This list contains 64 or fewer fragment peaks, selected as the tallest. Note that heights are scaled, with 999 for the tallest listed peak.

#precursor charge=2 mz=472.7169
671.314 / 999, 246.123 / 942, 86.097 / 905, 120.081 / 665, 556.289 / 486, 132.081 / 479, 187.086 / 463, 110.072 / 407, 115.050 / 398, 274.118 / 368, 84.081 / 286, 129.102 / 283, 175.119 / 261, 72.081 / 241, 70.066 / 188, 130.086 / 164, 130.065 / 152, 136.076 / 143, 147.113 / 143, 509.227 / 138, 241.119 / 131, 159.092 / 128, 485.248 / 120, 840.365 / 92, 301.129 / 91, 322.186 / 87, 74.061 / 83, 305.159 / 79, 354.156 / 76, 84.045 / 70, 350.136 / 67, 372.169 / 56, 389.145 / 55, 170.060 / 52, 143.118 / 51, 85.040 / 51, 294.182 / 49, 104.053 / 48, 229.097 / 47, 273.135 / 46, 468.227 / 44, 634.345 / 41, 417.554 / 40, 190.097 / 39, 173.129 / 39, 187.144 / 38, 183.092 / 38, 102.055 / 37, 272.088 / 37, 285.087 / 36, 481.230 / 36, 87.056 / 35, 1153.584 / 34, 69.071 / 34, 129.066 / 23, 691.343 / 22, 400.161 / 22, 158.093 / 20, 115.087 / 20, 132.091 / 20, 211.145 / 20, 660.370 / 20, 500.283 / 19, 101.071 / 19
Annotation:
  175.12 y1 +R
  322.19 y2 +F
  485.25 y3 +Y
  556.29 y4 +A
  671.31 y5 +D
  274.12 b2 +SW
  389.15 b3 +D
  158.09 y1-17
  305.16 y2-17
  468.23 y3-17
  840.37 y6-17
  246.12 a2
  350.14 DAY internal
  120.08 immonium F
  136.08 immonium Y
  159.09 immonium W
Suggested sequence: SWDAYFR
Probability: 98%
Formula: C45H57N11O12; Matched intensity: 44%; Bond coverage: 5 of 6; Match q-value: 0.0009; Taxon: Nematostella vectensis; Neutral mass: 943.419 Da; Order taken from the database: S1-W2

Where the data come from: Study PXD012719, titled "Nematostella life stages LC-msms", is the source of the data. Origin (species): Nematostella vectensis. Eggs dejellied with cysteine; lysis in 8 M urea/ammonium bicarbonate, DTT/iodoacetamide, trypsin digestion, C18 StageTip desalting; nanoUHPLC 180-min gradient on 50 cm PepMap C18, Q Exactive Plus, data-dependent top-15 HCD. The peptides come from proteins digested with trypsin. Charge deconvolution was applied to those fragments whose charge was readable.